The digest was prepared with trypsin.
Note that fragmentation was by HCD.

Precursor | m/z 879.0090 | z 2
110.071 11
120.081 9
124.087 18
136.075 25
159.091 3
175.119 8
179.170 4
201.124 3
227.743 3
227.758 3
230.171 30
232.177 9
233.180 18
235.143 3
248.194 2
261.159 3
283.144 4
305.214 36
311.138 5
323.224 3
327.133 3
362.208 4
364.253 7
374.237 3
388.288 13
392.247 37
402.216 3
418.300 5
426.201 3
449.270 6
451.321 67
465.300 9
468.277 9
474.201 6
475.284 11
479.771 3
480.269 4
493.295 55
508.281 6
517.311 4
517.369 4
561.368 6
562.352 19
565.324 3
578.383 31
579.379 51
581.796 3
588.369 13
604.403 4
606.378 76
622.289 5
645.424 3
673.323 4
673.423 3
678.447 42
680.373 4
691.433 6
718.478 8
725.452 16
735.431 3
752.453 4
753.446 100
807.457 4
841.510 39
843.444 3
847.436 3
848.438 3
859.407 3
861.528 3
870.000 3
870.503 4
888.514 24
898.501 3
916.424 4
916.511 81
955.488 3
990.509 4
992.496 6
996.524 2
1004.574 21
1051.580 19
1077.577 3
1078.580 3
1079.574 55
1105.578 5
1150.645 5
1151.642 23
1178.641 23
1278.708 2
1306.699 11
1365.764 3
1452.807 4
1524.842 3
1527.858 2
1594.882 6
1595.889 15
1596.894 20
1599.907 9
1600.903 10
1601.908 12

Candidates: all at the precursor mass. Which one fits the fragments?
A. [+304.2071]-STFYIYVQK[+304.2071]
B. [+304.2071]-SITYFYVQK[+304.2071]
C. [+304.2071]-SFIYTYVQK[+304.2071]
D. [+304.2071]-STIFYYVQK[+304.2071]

Option D. Tally of matched b and y ions: 11 for A, 12 for B, 10 for C and 15 for D.

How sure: 0.99
Assigned peaks:
120.081 F immonium
136.075 Y immonium
261.159 int. IF
283.144 int. FY-28
305.214 intact tag
311.138 int. FY
327.133 int. YY
362.208 int. TIF
364.253 a1
392.247 b1
426.201 int. YYV
451.321 y1
465.300 a2
474.201 int. FYY
475.284 b2-18
493.295 b2
561.368 y2-18
562.352 y2-17
578.383 a3
579.379 y2
588.369 b3-18
606.378 b3
678.447 y3
725.452 a4
735.431 b4-18
753.446 b4
841.510 y4
870.000 p-18(2+)
870.503 p-17(2+)
888.514 a5
898.501 b5-18
916.511 b5
1004.574 y5
1051.580 a6
1079.574 b6
1150.645 a7
1151.642 y6
1178.641 b7
1278.708 a8
1306.699 b8
1365.764 y8